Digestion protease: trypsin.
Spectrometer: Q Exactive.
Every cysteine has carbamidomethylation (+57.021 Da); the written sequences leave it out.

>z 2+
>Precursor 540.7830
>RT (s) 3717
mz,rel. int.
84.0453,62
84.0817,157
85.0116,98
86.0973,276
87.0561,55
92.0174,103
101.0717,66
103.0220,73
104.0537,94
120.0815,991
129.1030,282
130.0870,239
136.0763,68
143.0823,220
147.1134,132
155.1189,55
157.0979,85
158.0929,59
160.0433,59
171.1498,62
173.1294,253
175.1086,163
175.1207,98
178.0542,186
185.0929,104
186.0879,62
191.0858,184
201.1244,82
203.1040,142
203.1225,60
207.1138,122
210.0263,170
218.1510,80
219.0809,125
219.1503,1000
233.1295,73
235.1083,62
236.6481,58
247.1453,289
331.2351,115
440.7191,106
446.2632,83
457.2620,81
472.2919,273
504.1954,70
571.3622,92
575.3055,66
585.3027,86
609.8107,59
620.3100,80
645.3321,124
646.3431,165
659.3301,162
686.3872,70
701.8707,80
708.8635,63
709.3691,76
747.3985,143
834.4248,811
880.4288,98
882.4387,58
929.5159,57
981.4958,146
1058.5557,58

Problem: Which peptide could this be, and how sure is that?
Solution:
  VFSTAEDLAK (confidence 99%)

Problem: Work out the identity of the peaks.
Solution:
immonium E-H2O: 84.0453
immonium K-NH3: 84.0817
immonium L/I: 86.0973
immonium F: 120.0815
y1-H2O: 129.1030
y1-NH3: 130.0870
y1: 147.1134
y2-NH3: 201.1244
internal FS-CO: 207.1138
y2: 218.1510
a2: 219.1503
internal FS: 235.1083
b2: 247.1453
y3: 331.2351
y4: 446.2632
y5: 575.3055
y6: 646.3431
y7: 747.3985
y8: 834.4248
y9: 981.4958
Likely interfering peptide: TTVMQEDKDVPLSR, 3+, precursor 540.27. Ions: y1 175.1207, b2 203.1040, y4 472.2919, y5 571.3622, y6 686.3872, y8 929.5159, y9 1058.5557